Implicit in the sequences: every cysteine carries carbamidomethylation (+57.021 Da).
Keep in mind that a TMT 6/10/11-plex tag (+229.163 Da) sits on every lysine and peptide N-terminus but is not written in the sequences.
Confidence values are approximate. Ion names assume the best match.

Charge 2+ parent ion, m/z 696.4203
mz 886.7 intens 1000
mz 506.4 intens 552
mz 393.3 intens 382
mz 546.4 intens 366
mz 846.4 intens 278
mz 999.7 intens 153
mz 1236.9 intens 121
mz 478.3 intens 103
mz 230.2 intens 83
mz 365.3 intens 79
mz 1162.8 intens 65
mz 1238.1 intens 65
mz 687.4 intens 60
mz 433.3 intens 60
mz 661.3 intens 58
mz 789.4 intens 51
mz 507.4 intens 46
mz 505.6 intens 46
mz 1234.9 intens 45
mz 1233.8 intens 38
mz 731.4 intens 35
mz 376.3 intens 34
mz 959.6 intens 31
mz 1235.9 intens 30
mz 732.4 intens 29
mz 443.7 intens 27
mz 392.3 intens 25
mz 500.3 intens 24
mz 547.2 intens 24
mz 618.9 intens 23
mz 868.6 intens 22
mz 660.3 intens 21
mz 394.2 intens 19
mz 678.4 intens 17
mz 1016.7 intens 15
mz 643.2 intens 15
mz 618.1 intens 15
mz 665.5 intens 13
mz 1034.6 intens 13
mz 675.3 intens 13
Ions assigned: y(1) +K = 376.3, y(2) +G = 433.3, y(3) +L = 546.4, y(4) +D = 661.3, y(6) +GA = 789.4, y(7) +P = 886.7, y(7)^2+ = 443.7, y(8) +L = 999.7, y(8)^2+ = 500.3, b(1) +Y = 393.3, b(2) +L = 506.4, b(4) +PG = 660.3, b(5) +A = 731.4, b(6) +D = 846.4, b(7) +L = 959.6, y(7)-H2O = 868.6, a(1) = 365.3, a(2) = 478.3, p-H2O^2+ = 687.4, b(1) isotope = 394.2, b(2) isotope = 507.4, y(3) isotope = 547.2
Possible sequences:
#1 YLPGADLGK	99%
Modified residues: only the fixed ones
Formula: C59[13C]8H108N12[15N]2O17
Precursor mass error: +2.5 ppm
Bond coverage: 8 of 8
Protein's organism: Paratrimastix pyriformis

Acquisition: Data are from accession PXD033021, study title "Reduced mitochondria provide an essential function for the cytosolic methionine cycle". The sample originates from Paratrimastix pyriformis. Sample details: material: cells; tmt channels: differential centrifugation subcellular fractions (LOPIT). The peptides result from digestion with trypsin. The spectra come from Orbitrap Fusion, and fragmentation was by CID. Expect fragment mass errors of up to 0.5 m/z.